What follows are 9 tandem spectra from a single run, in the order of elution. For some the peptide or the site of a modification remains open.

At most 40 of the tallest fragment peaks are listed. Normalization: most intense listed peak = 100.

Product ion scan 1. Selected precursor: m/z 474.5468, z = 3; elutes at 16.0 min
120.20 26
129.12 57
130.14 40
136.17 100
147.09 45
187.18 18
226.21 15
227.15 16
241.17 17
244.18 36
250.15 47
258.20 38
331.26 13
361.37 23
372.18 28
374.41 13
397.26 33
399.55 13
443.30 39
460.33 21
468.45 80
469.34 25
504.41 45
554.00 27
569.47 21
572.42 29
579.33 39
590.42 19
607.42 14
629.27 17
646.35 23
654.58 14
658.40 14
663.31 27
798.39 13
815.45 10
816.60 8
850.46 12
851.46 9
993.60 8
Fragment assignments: 147.09 [y1]; 250.15 [y2]; 397.26 [y3]; 654.58 [y10^2]; 663.31 [b5]; 129.12 [y1-H2O]; 504.41 [b8-H2O^2]; 629.27 [b10-H2O^2]; 120.20 [F immonium]; 136.17 [Y immonium]
Putative peptide: NYRDNYQAFCK, 90%
Protein: Desmoplakin (DSP, P15924)

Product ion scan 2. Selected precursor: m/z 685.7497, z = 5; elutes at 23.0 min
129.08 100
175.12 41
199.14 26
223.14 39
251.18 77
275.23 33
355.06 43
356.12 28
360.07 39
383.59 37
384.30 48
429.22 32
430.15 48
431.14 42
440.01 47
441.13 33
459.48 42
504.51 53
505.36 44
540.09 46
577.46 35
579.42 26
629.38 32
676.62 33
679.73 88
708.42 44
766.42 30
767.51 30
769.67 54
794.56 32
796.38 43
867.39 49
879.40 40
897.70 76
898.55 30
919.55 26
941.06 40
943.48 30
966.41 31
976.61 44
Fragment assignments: 175.12 [y1]; 579.42 [y4]; 708.42 [y5]; 897.70 [y16^2]; 941.06 [y17^2]; 976.61 [y18^2]; 769.67 [y21^3]; 251.18 [b2]; 440.01 [b8^2]; 223.14 [a2]; 943.48 [b27-H2O^3 or b18^2]
Putative peptide: HLHAFANSLKPEQASPSAHSHATSPLEEFKR, 90%
Mods: none
Error: +1.4 ppm
Protein: Sphingomyelin phosphodiesterase 4 (SMPD4, Q9NXE4)

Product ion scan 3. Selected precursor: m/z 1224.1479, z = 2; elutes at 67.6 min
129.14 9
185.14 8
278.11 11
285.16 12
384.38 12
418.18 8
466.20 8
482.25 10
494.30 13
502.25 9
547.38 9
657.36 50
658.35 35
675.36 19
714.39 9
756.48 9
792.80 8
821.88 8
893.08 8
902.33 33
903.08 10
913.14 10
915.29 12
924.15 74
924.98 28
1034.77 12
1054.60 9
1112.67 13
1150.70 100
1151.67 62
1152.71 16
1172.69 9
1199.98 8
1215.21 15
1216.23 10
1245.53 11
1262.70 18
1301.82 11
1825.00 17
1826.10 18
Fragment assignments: 482.25 [y4]; 1034.77 [b10]; 1262.70 [b12]; 494.30 [b5-NH3]; 1245.53 [b12-NH3]; 924.15 [b18-H2O^2]; 129.14 [a1 or y1-H2O]; 1215.21 [precursor-H2O^2]
Putative peptide: RALVAIGTHDLDTLSGPFTYTAK, 60%

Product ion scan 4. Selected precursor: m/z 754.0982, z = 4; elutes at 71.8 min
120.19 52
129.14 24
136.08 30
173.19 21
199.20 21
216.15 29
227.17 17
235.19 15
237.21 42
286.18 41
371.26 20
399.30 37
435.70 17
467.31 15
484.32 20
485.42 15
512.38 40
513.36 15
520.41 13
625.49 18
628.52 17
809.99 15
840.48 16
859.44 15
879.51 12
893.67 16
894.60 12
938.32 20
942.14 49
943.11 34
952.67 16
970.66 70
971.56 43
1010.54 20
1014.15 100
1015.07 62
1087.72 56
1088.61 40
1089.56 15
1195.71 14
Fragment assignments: 893.67 [y15^2]; 942.14 [y16^2]; 628.52 [y16^3]; 970.66 [y17^2]; 1014.15 [y18^2]; 1087.72 [y19^2]; 286.18 [b3]; 399.30 [b4]; 625.49 [b6]; 840.48 [b8]; 371.26 [a4]; 512.38 [b5 or y4]; 120.19 [F immonium]; 136.08 [Y immonium]
Putative peptide: LGDLLISQFSGPSAEQM[+15.9949]CKTYSEFCSR, 90%
Protein: Rho guanine nucleotide exchange factor 2 (ARHGEF2, Q92974)

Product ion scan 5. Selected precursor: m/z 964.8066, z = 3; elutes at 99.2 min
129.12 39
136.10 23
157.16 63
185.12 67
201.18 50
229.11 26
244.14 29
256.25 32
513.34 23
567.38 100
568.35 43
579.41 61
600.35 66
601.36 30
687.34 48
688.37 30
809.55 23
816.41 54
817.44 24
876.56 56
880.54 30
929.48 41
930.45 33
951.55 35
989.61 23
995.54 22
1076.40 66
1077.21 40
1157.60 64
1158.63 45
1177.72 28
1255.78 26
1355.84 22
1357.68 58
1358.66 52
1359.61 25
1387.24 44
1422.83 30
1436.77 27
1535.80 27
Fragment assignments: 600.35 [y6]; 687.34 [y7]; 816.41 [y8]; 929.48 [y9]; 1157.60 [y11]; 579.41 [y11^2]; 1357.68 [y13]; 185.12 [b2]; 256.25 [b3]; 1535.80 [b16]; 513.34 [a6]; 157.16 [a2 or y1-H2O]; 601.36 [y6 M+1]; 817.44 [y8 M+1]; 1158.63 [y11 M+1]; 1358.66 [y13 M+1]
Putative peptide: ALAEGVSASLHTLLGDPCPMLESPGAPCR, 90%
Protein: Protein deacetylase HDAC6 (HDAC6, Q9UBN7)

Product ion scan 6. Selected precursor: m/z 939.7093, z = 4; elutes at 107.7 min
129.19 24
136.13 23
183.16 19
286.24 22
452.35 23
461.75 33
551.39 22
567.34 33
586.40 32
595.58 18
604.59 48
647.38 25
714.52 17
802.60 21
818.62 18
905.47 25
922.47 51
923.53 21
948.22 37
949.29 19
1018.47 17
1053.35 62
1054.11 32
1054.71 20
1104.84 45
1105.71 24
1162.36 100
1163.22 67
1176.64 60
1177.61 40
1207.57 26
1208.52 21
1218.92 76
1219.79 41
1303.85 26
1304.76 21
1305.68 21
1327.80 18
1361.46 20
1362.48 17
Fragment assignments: 1176.64 [y11]; 1305.68 [y12]; 948.22 [y17^2]; 1053.35 [y19^2]; 1104.84 [y20^2]; 1162.36 [y21^2]; 1218.92 [y22^2]; 1303.85 [y24^2]; 1361.46 [y25^2]; 551.39 [b5]; 922.47 [b8]; 461.75 [b8^2]; 1207.57 [b11]; 604.59 [b11^2]; 129.19 [y1-H2O]; 647.38 [b6-NH3]; 905.47 [b8-NH3]; 1018.47 [b9-NH3]; 923.53 [b8 M+1]; 1177.61 [y11 M+1]; 1208.52 [b11 M+1]
Putative peptide: QHNGNLEEIDGLLDCPIFLTDLEPGEKLESMSAK, 90%
Protein: Fanconi anemia group D2 protein (FANCD2, Q9BXW9)

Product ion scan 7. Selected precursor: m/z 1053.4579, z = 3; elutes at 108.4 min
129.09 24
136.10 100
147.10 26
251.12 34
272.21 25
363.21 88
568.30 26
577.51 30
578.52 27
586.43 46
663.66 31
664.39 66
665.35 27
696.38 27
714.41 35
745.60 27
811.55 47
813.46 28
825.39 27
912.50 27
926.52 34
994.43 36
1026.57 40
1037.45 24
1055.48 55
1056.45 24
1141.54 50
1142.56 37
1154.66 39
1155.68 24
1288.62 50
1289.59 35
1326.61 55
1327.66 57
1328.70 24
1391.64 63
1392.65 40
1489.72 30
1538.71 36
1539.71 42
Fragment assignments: 147.10 [y1]; 363.21 [y3]; 664.39 [y6]; 811.55 [y7]; 912.50 [y8]; 1026.57 [y9]; 1141.54 [y10]; 1288.62 [y11]; 1391.64 [y12]; 1538.71 [y13]; 696.38 [b7]; 825.39 [b8]; 926.52 [b9]; 1055.48 [b10]; 1154.66 [b11]; 1326.61 [b13]; 1489.72 [b14]; 745.60 [b14^2]; 129.09 [y1-H2O]; 1037.45 [b10-H2O]; 136.10 [Y immonium]; 665.35 [y6 M+1]; 1056.45 [b10 M+1]; 1142.56 [y10 M+1]; 1155.68 [b11 M+1]; 1289.59 [y11 M+1]; 1327.66 [b13 M+1]; 1392.65 [y12 M+1]; 1539.71 [y13 M+1]
Putative peptide: SDGVHTVETEVGDYMFCFDNTFSTISEK, 90%
Protein: Transmembrane emp24 domain-containing protein 5 (TMED5, Q9Y3A6)

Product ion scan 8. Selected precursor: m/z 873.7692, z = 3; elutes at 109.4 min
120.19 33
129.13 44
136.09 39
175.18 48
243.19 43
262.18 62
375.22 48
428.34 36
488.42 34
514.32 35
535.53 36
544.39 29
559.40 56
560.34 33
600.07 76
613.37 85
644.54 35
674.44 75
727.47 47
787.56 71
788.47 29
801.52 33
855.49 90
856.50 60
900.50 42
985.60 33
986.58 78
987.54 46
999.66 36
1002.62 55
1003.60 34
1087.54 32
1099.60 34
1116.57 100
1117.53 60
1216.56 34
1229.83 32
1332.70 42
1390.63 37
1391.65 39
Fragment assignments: 175.18 [y1]; 262.18 [y2]; 375.22 [y3]; 488.42 [y4]; 559.40 [y5]; 674.44 [y6]; 787.56 [y7]; 1002.62 [y9]; 1116.57 [y10]; 1229.83 [y11]; 1332.70 [y12]; 514.32 [b4]; 613.37 [b5]; 727.47 [b6]; 855.49 [b7]; 428.34 [b7^2]; 986.58 [b8]; 1087.54 [b9]; 544.39 [b9^2]; 1216.56 [b10]; 644.54 [b11^2]; 1390.63 [b12]; 129.13 [a1]; 788.47 [y7 M+1]; 856.50 [b7 M+1]; 987.54 [b8 M+1]; 1003.60 [y9 M+1]; 1117.53 [y10 M+1]; 1391.65 [b12 M+1]
Putative peptide: REDIVNQMTEACLNQSLDALLSR, 90%
Protein: Receptor-interacting serine/threonine-protein kinase 2 (RIPK2, O43353)

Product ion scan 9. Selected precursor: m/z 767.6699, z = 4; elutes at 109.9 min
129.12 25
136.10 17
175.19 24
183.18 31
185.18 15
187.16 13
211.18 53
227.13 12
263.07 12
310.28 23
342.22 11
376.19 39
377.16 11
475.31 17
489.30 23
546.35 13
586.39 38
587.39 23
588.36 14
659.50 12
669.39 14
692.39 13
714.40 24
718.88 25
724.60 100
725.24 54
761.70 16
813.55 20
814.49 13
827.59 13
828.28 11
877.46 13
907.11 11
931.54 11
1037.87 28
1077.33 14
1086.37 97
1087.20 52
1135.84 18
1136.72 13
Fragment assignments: 175.19 [y1]; 669.39 [y6]; 1037.87 [y18^2]; 692.39 [y18^3]; 1086.37 [y19^2]; 724.60 [y19^3]; 1135.84 [y20^2]; 827.59 [y22^3]; 263.07 [b2]; 376.19 [b3]; 489.30 [b4]; 546.35 [b10^2]; 1077.33 [y19-H2O^2]; 377.16 [b3 M+1]
Putative peptide: FDILVPIVPPQGTMFVLEMRDPALGRR, 90%
Mods: none
Error: -0.2 ppm
Protein: Inositol 1,4,5-trisphosphate receptor-interacting protein-like 1 (ITPRIPL1, Q6GPH6)

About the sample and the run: Organism: Homo sapiens. Conditions of this sample: strain: HEK; material: cell lysate; extract: GFP-Trap immunoprecipitation, on-bead trypsin/LysC digest; time: 2 days after transfection. Peptides were produced with trypsin as the protease. Fragmentation by HCD; spectra measured on Orbitrap Fusion. MS2 resolution: low (0.5 m/z tolerance).